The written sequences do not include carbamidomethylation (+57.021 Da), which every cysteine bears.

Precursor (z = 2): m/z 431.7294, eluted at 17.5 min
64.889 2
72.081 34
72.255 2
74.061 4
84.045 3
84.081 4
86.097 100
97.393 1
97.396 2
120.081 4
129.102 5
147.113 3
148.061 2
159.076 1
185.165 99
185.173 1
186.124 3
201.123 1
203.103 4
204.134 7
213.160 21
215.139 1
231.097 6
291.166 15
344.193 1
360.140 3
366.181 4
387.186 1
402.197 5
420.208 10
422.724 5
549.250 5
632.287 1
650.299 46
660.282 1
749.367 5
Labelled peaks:
72.081  imm. V
74.061  imm. T
84.045  imm. E-18
84.081  imm. K-17
86.097  imm. L/I
129.102  y1-18
147.113  y1
185.165  a2
186.124  y2-18
201.123  internal VT
203.103  internal TE-28
204.134  y2
213.160  b2
231.097  internal TE
291.166  y3
360.140  internal TEE
366.181  y7-18(2+)
402.197  y4-18
420.208  y4
422.724  precursor-18(2+)
549.250  y5
632.287  y6-18
650.299  y6
749.367  y7
Sequences that fit: {"LVTEESGK": "99%"}
PTMs: none
Theoretical neutral mass: 861.4444 Da
Precursor error: -0.1 ppm
Precursor neutral mass: 861.444 Da
Specificity: one end was not made by the enzyme

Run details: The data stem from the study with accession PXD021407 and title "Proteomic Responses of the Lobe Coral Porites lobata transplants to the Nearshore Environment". The biological material was derived from Porites lobata. Experimental condition: material: coral fragment; extract: host S9 post-mitochondrial protein fraction, tryptic digest. Enzyme: trypsin. Measured on Q Exactive (HCD).